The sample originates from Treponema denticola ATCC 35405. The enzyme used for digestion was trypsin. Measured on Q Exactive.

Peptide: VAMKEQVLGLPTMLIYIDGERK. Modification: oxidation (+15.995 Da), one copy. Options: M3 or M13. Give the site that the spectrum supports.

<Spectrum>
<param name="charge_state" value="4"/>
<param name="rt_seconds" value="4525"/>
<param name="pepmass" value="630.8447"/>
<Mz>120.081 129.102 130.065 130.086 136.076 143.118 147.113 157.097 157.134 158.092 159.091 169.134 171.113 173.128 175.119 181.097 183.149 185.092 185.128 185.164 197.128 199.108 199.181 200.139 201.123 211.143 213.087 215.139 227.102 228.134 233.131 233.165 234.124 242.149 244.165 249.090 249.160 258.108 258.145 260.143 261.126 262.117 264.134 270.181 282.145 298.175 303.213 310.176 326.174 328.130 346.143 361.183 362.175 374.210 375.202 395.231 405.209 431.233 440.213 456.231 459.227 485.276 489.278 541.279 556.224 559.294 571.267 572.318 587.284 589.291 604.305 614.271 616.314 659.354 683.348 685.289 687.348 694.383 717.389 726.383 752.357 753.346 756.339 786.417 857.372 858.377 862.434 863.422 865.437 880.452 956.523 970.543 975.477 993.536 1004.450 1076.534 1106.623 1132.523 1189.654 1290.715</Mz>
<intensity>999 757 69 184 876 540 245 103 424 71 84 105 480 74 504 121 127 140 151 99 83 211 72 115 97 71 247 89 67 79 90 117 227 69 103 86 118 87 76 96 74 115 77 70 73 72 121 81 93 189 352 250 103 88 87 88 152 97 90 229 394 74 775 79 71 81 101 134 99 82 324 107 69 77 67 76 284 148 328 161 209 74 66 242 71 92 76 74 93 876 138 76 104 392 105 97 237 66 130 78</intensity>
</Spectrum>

Answer: M13 (VAMKEQVLGLPTM(ox)LIYIDGERK). The signal assigned to b6 at 687.348, y12^2 at 726.383 and b7 at 786.417 is compatible with M13 and not with M3.

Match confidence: 0.99
Identified fragments: 129.10 is y1-H2O; 130.09 is y1-NH3; 136.08 is immonium Y; 143.12 is a2; 147.11 is y1; 171.11 is b2; 270.18 is int VLG; 303.21 is y2; 328.13 is int PTM(ox)-H2O; 346.14 is int PTM(ox); 362.18 is int TM(ox)L; 374.21 is int M(ox)LI; 459.23 is int LPTM(ox); 485.28 is int KEQV; 489.28 is y4; 541.28 is b5-H2O; 559.29 is b5; 587.28 is y5-NH3; 604.31 is y5; 659.35 is a6; 687.35 is b6; 694.38 is y12-CH4SO^2; 717.39 is y6; 726.38 is y12^2; 786.42 is b7; 862.43 is y7-H2O; 863.42 is y7-NH3; 880.45 is y7; 956.52 is b9; 993.54 is y8; 1106.62 is y9; 1189.65 is y10-CH4SO
Apparently also in the isolation window: ALGISPFHEYAEVVFTANDSGHR [z=4] - 175.12 is y1; 185.13 is b2; 242.15 is b3; 456.23 is y4; 756.34 is y7; 1004.45 is y9